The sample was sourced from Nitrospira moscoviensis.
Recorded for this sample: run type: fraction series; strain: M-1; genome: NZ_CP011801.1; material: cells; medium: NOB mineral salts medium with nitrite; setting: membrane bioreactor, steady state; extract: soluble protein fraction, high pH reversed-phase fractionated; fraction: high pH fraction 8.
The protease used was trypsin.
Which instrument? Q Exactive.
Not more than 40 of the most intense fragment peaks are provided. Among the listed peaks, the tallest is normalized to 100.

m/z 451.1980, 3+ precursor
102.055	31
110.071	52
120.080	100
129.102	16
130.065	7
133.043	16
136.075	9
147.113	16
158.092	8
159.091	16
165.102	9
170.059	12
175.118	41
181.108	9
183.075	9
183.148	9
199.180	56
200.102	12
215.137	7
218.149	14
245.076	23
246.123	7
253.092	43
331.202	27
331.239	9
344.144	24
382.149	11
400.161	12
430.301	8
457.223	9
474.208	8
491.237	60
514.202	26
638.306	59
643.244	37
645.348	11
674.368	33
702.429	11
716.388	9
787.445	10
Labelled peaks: 102.055 -> immonium E, 110.071 -> immonium H, 120.080 -> immonium F, 133.043 -> immonium C(cam), 158.092 -> y(1)-NH3, 175.118 -> y(1), 246.123 -> y(4)²⁺, 253.092 -> b(2), 382.149 -> b(3)-H2O, 400.161 -> b(3), 474.208 -> y(4)-NH3, 491.237 -> y(4), 514.202 -> b(4), 638.306 -> y(5), 643.244 -> b(5)
ID: HDFNEAFC[Carbamidomethyl]GVR [near certain, 99%]
Theoretical neutral mass: 1350.5775 Da
Error: -4.0 ppm
Explained intensity: 58%
Cleavages seen: 7 of 10
Protein match: NmrA-like family domain-containing protein 1 (NMRAL, A0A0K2GHQ7)
Protein positions: 277-287